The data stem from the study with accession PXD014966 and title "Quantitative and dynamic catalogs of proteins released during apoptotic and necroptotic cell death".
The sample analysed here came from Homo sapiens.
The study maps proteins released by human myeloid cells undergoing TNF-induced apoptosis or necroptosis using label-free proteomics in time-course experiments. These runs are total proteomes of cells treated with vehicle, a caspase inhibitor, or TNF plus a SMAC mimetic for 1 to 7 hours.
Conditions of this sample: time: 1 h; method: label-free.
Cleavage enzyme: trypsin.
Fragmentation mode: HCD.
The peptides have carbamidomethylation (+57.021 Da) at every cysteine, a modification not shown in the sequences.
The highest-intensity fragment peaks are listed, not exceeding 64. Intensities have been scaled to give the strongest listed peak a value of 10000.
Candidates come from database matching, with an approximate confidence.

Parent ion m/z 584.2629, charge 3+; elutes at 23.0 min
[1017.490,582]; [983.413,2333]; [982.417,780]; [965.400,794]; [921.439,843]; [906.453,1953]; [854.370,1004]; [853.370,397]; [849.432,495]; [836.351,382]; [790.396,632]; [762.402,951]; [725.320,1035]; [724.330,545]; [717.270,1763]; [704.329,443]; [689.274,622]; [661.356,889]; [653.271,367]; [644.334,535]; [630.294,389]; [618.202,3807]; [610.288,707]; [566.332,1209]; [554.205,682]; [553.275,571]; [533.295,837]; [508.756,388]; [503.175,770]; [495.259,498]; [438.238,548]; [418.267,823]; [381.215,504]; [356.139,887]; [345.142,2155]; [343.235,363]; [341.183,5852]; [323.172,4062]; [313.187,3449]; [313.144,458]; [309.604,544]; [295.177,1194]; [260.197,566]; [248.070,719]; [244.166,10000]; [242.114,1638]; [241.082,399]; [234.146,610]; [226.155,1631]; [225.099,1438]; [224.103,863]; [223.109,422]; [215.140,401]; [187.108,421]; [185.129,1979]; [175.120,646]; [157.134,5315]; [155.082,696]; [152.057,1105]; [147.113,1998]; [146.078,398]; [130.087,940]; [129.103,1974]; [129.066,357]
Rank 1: SHMM(ox)DVQGSTQDSAIK
Match confidence: high
Explained intensity: 31% | Backbone bonds with an ion: 13 of 15 | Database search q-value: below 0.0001 | Protein match: Protein disulfide-isomerase A4 (PDIA4, P13667) | Residues: 371-386 | Protein's organism: Homo sapiens | Neutral mass: 1749.767 Da | Order not shown by the fragments: S1-H2, S13-A14
Identified fragments:
[1017.490,582] "y10-NH3"; [983.413,2333] "?"; [982.417,780] "?"; [965.400,794] "?"; [921.439,843] "?"; [906.453,1953] "y9"; [854.370,1004] "?"; [853.370,397] "?"; [849.432,495] "y8"; [836.351,382] "?"; [790.396,632] "?"; [762.402,951] "y7"; [725.320,1035] "?"; [724.330,545] "?"; [717.270,1763] "b6"; [704.329,443] "?"; [689.274,622] "a6"; [661.356,889] "y6"; [653.271,367] "b6-CH4SO"; [644.334,535] "?"; [630.294,389] "?"; [618.202,3807] "b5"; [610.288,707] "?"; [566.332,1209] "?"; [554.205,682] "b5-CH4SO"; [553.275,571] "?"; [533.295,837] "y5"; [508.756,388] "y10-H2O^2"; [503.175,770] "b4"; [495.259,498] "?"; [438.238,548] "?"; [418.267,823] "y4"; [381.215,504] "?"; [356.139,887] "b3"; [345.142,2155] "internal TQD"; [343.235,363] "?"; [341.183,5852] "?"; [323.172,4062] "?"; [313.187,3449] "?"; [313.144,458] "?"; [309.604,544] "b5^2"; [295.177,1194] "?"; [260.197,566] "y2"; [248.070,719] "?"; [244.166,10000] "?"; [242.114,1638] "?"; [241.082,399] "?"; [234.146,610] "?"; [226.155,1631] "?"; [225.099,1438] "b2"; [224.103,863] "?"; [223.109,422] "?"; [215.140,401] "?"; [187.108,421] "?"; [185.129,1979] "?"; [175.120,646] "?"; [157.134,5315] "?"; [155.082,696] "?"; [152.057,1105] "?"; [147.113,1998] "y1"; [146.078,398] "?"; [130.087,940] "y1-NH3"; [129.103,1974] "y1-H2O"; [129.066,357] "?"